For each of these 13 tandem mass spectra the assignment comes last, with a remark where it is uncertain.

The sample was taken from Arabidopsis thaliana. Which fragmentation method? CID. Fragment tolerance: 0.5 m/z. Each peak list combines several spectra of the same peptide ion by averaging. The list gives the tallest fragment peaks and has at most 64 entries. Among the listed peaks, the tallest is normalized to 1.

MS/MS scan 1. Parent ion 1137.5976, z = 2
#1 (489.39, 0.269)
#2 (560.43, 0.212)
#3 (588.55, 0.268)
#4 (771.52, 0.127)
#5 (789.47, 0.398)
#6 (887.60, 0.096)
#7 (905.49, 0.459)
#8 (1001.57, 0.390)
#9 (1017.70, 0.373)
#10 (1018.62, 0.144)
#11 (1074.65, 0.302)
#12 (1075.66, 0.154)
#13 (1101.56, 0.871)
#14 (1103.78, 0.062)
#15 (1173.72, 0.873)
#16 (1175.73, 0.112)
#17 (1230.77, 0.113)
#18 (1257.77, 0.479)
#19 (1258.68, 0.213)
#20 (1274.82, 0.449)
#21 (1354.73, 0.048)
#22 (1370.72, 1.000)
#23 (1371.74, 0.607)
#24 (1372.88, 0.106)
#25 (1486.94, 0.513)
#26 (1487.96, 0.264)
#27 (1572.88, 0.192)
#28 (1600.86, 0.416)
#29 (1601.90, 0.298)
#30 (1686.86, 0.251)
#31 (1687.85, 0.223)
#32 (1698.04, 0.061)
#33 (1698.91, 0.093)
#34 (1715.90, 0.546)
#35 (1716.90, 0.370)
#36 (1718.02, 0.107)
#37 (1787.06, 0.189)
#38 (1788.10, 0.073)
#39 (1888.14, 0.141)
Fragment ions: b2 at 489.39; a3 at 560.43; b3 at 588.55; b5-H2O at 771.52; b5 at 789.47; b6-NH3 at 887.60; b7 at 1017.70; b7 isotope at 1018.62; b8 at 1074.65; b8 isotope at 1075.66; y10 at 1101.56; b9 at 1173.72; y12 at 1257.77; y12 isotope at 1258.68; b10 at 1274.82; b11-NH3 at 1354.73; y13 at 1370.72; b12 at 1486.94; b12 isotope at 1487.96; y15 at 1572.88; b13 at 1600.86; b13 isotope at 1601.90; y16 at 1686.86; y16 isotope at 1687.85; b14-H2O at 1698.04; b14-NH3 at 1698.91; b14 at 1715.90; b14 isotope at 1716.90; b16 at 1888.14
Shortlist:
  [iTRAQ8plex]-AIVNSDLGVTPN[Deamidated]NDGDVIR (90%)
  [iTRAQ8plex]-AIVNSDLGVTPNN[Deamidated]DGDVIR (5%)
Elemental formula: C89[13C]7H160N27[15N]O35

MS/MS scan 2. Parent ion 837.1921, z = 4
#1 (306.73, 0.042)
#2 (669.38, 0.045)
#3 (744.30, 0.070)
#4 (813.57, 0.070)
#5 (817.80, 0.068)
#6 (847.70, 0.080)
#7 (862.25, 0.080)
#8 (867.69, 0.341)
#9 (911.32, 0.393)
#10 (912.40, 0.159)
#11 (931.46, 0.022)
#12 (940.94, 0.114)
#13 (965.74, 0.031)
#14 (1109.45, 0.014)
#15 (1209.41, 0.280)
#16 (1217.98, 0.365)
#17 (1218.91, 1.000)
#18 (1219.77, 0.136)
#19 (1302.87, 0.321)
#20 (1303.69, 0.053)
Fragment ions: b9²⁺ at 669.38; y12²⁺ at 817.80; b12-H2O²⁺ at 847.70; y13²⁺ at 867.69; b5 at 911.32; b5 isotope at 912.40; y14²⁺ at 940.94; b7 at 1109.45; y19-H2O²⁺ at 1209.41; y19²⁺ at 1217.98
Shortlist:
  [iTRAQ8plex]-MC[Carbamidomethyl]M[Oxidation]PAPTVEQFVEAVTETVLANK[iTRAQ8plex]R (30%)
  [iTRAQ8plex]-M[Oxidation]C[Carbamidomethyl]MPAPTVEQFVEAVTETVLANK[iTRAQ8plex]R (30%)
  something unlisted (40%)

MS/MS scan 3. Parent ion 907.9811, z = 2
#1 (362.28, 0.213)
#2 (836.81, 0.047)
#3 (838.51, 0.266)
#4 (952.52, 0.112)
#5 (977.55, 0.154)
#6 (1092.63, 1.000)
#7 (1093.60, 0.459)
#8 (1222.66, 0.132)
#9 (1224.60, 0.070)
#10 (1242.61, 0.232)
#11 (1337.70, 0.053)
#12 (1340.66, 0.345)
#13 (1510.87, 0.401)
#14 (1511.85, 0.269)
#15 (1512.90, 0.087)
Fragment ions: b1 at 362.28; y8 at 838.51; y9 at 952.52; b7 at 977.55; b8 at 1092.63; b8 isotope at 1093.60; y12-NH3 at 1224.60; y13 at 1340.66
Shortlist:
  [iTRAQ8plex]-GIVSTTNN[Deamidated]GGFTSVR (90%)
Elemental formula: C70[13C]7H127N22[15N]O27

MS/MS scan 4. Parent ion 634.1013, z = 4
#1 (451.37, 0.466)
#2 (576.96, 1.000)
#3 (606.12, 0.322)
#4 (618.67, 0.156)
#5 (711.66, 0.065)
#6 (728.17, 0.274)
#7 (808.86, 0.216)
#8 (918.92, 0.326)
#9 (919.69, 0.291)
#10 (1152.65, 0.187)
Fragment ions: y1 at 451.37; b3 at 606.12; y12²⁺ at 808.86; b15-H2O²⁺ at 918.92
Shortlist:
  [iTRAQ8plex]-TSLPDVYAIGDVATFPMK[iTRAQ8plex] (60%)
  something unlisted (40%)

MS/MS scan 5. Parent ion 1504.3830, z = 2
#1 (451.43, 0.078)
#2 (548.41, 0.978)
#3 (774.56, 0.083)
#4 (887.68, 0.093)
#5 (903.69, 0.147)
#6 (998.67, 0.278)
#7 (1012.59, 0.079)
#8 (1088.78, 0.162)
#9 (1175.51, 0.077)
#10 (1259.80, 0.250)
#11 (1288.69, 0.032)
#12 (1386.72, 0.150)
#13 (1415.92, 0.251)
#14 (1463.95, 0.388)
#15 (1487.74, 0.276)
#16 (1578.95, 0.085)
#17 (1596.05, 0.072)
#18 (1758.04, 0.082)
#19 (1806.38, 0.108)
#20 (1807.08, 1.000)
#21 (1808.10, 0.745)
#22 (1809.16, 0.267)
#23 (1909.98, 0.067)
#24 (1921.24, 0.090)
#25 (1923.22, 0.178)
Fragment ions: y1 at 451.43; y2 at 548.41; y4 at 774.56; y5 at 887.68; b6 at 903.69; b7-H2O at 998.67; y14 at 1807.08; y14 isotope at 1808.10; y15 at 1921.24
Shortlist:
  [iTRAQ8plex]-LLGDVTIANGGVMPNIHNLLLPK[iTRAQ8plex] (90%)
Elemental formula: C122[13C]14H231N35[15N]2O36S

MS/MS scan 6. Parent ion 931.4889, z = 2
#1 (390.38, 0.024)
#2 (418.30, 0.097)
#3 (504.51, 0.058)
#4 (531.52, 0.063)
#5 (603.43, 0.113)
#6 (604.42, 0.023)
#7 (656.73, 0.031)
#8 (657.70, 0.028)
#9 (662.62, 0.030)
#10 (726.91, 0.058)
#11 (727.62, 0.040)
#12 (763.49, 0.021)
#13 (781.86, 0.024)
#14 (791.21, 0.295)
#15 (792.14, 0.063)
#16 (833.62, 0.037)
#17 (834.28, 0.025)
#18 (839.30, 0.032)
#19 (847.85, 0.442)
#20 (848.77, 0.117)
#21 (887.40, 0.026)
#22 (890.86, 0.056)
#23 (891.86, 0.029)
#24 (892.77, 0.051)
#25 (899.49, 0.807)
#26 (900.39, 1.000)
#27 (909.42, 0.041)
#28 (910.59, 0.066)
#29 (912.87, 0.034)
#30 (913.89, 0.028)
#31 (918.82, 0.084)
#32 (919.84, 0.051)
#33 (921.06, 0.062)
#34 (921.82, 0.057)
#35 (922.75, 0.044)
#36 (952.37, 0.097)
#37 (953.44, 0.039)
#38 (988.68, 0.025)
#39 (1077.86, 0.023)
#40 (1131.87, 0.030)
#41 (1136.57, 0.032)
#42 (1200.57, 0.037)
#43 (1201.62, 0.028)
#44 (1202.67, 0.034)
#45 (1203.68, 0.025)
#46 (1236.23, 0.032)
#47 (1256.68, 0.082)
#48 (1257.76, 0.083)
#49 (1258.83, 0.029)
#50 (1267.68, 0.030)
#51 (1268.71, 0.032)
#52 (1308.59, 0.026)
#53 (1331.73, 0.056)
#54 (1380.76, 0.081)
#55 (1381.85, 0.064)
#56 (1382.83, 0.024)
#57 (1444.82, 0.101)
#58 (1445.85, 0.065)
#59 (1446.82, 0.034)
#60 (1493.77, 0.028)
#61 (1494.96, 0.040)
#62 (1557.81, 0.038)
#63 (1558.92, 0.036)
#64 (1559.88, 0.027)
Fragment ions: a1 at 390.38; b1 at 418.30; y4 at 504.51; b2 at 531.52; b3 at 662.62; b4 at 763.49; b5 at 910.59; y10 at 1200.57; y10 isotope at 1201.62; b8 at 1257.76; b8 isotope at 1258.83; y11 at 1331.73; y12 at 1444.82; b10 at 1445.85; b10 isotope at 1446.82; b11 at 1558.92; b11 isotope at 1559.88
Shortlist:
  [iTRAQ8plex]-IIMTM[Oxidation]PSYTSLER (90%)
Elemental formula: C74[13C]7H136N19[15N]O25S2

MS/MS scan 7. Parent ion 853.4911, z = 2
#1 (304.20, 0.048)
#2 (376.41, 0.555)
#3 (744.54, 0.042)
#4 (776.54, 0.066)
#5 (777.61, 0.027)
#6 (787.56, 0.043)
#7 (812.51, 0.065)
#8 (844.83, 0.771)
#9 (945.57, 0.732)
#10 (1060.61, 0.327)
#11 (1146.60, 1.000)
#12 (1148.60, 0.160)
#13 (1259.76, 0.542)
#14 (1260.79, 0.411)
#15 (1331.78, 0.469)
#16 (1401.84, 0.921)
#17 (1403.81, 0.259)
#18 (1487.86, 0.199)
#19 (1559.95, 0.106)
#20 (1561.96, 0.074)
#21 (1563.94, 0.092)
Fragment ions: b1 at 376.41; b5-NH3 at 744.54; parent-H2O²⁺ at 844.83; y9 at 945.57; b8 at 1060.61; y11 at 1146.60; y12 at 1259.76; y12 isotope at 1260.79
Shortlist:
  [iTRAQ8plex]-AAISNGIEVVSVSR (90%)
Elemental formula: C66[13C]7H128N21[15N]O24

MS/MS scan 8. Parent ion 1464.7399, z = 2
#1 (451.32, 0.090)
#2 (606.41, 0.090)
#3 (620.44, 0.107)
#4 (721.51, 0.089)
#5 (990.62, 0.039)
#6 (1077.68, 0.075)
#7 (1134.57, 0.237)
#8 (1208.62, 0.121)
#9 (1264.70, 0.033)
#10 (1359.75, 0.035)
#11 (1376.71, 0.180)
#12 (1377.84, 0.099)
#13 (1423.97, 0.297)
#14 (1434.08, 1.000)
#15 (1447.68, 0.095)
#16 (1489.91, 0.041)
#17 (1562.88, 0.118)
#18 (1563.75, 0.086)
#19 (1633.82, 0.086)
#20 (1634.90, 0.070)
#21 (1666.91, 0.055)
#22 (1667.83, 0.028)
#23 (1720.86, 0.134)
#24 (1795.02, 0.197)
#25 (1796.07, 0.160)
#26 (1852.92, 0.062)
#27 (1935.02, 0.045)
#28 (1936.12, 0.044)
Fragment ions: y1 at 451.32; b3 at 606.41; y7 at 990.62; b7 at 1077.68; y9 at 1134.57; b8 at 1208.62; y11-NH3 at 1359.75; y11 at 1376.71; y11 isotope at 1377.84; y13 at 1562.88; y13 isotope at 1563.75; y14 at 1633.82; y14 isotope at 1634.90; y15 at 1720.86; b14 at 1795.02; b14 isotope at 1796.07
Shortlist:
  [iTRAQ8plex]-MGINPIM[Oxidation]MSAGELESGNAGEPAK[iTRAQ8plex] (45%)
  [iTRAQ8plex]-M[Oxidation]GINPIMMSAGELESGNAGEPAK[iTRAQ8plex] (25%)
  [iTRAQ8plex]-MGINPIMM[Oxidation]SAGELESGNAGEPAK[iTRAQ8plex] (15%)

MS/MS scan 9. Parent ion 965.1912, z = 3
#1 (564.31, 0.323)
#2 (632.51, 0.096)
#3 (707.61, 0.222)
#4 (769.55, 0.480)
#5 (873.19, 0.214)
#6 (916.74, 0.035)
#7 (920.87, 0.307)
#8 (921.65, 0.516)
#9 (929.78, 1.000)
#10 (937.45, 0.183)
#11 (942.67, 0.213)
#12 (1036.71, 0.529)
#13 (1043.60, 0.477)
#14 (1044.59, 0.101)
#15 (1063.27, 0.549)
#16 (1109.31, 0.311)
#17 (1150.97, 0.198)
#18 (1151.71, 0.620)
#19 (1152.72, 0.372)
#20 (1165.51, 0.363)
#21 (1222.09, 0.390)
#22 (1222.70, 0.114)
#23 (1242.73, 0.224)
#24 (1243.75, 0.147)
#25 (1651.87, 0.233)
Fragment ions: y2 or b7²⁺ at 564.31; b3 at 632.51; b10²⁺ at 707.61; b4 at 769.55; y5 at 921.65; b14²⁺ at 929.78; y6 at 1036.71; b16²⁺ at 1043.60; y16²⁺ at 1063.27; b17²⁺ at 1109.31; y7 at 1151.71; y7 isotope at 1152.72; b18²⁺ at 1165.51; b19²⁺ at 1222.09; b8 at 1242.73; b8 isotope at 1243.75; y12 at 1651.87
Shortlist:
  [iTRAQ8plex]-IITHPNFN[Deamidated]GNTLDN[Deamidated]DIMLIK[iTRAQ8plex] (80%)
  [iTRAQ8plex]-IITHPN[Deamidated]FNGNTLDN[Deamidated]DIMLIK[iTRAQ8plex] (10%)

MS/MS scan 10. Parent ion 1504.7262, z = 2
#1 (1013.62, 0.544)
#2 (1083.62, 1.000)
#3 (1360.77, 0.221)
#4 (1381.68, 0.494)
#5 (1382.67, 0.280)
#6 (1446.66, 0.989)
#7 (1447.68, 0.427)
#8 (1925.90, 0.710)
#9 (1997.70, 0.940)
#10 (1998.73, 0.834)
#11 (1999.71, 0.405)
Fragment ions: y7 at 1083.62; b13 at 1925.90
Shortlist:
  [iTRAQ8plex]-QYNLDNMM[Oxidation]DGFYIAPAFMDK[iTRAQ8plex] (35%)
  [iTRAQ8plex]-QYNLDNM[Oxidation]MDGFYIAPAFMDK[iTRAQ8plex] (25%)
  something unlisted (40%)

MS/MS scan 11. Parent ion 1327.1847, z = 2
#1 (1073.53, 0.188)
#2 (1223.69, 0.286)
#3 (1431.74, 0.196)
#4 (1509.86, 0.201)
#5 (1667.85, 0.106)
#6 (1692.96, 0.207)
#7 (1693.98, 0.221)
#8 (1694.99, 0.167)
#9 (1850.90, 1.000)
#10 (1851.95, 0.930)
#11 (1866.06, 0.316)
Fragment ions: y11 at 1073.53; b8 at 1223.69; b11 at 1509.86; b13 at 1693.98; b13 isotope at 1694.99; b15 at 1866.06
Shortlist:
  [iTRAQ8plex]-VQ[Deamidated]LAETYLSQAALGDAN[Deamidated]ADAIGR (35%)
  [iTRAQ8plex]-VQLAETYLSQ[Deamidated]AALGDAN[Deamidated]ADAIGR (25%)
  something unlisted (40%)

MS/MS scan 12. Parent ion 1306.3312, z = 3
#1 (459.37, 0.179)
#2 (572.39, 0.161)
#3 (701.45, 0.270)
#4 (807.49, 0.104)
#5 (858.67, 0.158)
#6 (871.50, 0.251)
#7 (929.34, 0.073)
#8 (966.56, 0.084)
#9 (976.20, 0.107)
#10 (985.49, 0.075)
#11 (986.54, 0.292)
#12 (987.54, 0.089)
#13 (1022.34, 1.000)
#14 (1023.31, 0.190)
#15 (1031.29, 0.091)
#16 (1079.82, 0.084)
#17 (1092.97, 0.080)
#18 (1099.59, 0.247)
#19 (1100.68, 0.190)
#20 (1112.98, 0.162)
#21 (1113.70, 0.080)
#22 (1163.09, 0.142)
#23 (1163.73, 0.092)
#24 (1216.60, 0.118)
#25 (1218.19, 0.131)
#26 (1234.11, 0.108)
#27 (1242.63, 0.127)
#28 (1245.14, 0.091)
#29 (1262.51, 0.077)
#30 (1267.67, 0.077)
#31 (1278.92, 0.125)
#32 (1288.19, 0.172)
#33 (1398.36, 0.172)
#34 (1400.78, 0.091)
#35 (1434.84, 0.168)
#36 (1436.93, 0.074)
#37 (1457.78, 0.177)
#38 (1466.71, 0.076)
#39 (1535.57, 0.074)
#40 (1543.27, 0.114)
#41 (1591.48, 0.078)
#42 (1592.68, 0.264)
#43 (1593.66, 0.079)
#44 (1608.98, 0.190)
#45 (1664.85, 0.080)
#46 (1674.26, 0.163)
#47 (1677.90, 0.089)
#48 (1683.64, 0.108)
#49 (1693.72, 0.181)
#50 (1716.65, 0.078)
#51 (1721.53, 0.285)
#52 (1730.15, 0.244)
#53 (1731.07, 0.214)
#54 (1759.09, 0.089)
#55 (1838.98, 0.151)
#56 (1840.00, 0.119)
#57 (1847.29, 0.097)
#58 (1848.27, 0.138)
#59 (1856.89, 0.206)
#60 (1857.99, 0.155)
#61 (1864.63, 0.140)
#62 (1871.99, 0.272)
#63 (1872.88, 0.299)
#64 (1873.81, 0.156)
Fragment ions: y4 at 459.37; y5 at 572.39; y6 at 701.45; y8 at 871.50; y17²⁺ at 929.34; y18²⁺ at 985.49; y9 at 986.54; y9 isotope at 987.54; b16-H2O²⁺ at 1022.34; b16²⁺ at 1031.29; y10 at 1099.59; y10 isotope at 1100.68; b17²⁺ at 1112.98; b18²⁺ at 1163.09; b9 at 1216.60; b20²⁺ at 1242.63; y11 at 1262.51; y25²⁺ or b23-H2O²⁺ at 1400.78; y13 at 1434.84; b24²⁺ at 1466.71; b26-H2O²⁺ at 1543.27; y15 at 1592.68; y15 isotope at 1593.66; b27²⁺ at 1608.98; y16 at 1693.72; b29²⁺ at 1730.15; y17 at 1856.89; y17 isotope at 1857.99; b32²⁺ at 1871.99
Shortlist:
  [iTRAQ8plex]-QSQSAPLTVEEQIMTIYTGTN[Deamidated]GYLDGLEIGQVR (95%)
Elemental formula: C163[13C]7H274N43[15N]O59S

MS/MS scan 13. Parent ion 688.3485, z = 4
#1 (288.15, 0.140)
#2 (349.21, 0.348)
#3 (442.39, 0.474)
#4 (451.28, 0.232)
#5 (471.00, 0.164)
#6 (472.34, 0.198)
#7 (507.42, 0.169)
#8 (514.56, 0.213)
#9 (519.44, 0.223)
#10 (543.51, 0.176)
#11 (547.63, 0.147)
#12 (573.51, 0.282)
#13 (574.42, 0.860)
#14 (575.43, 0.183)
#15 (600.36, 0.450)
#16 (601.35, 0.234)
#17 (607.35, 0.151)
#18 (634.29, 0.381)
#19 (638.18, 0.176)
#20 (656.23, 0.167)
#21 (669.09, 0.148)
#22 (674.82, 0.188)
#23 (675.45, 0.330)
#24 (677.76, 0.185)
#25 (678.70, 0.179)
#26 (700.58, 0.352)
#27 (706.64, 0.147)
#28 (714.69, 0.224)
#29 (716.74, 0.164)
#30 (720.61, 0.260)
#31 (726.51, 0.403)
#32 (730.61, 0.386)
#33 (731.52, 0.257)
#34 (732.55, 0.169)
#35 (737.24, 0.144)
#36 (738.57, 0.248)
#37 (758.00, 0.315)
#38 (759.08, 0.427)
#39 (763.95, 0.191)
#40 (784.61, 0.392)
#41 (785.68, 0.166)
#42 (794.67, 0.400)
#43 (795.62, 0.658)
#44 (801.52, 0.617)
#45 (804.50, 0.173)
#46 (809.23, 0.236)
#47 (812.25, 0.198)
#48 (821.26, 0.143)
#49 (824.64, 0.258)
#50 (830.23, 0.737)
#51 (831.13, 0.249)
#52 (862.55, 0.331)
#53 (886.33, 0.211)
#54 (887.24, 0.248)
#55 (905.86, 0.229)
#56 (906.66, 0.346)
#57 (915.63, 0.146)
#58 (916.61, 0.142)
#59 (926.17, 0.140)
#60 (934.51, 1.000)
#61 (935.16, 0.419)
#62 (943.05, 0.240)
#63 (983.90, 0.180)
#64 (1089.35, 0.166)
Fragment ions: y3 at 349.21; y5 at 519.44; b3 at 574.42; b3 isotope at 575.43; y6 at 634.29; b12²⁺ at 737.24; b5 at 784.61; b5 isotope at 785.68; y8 at 804.50; b13²⁺ at 830.23; y15²⁺ at 862.55; y16²⁺ at 905.86; y17²⁺ at 934.51; y18²⁺ at 983.90; y20²⁺ at 1089.35
Shortlist:
  [iTRAQ8plex]-GLVPLVGSNN[Deamidated]ESWC[Carbamidomethyl]QGLDGLSSR (40%)
  [iTRAQ8plex]-GLVPLVGSN[Deamidated]NESWC[Carbamidomethyl]QGLDGLSSR (35%)
  [iTRAQ8plex]-GLVPLVGSNNESWC[Carbamidomethyl]Q[Deamidated]GLDGLSSR (15%)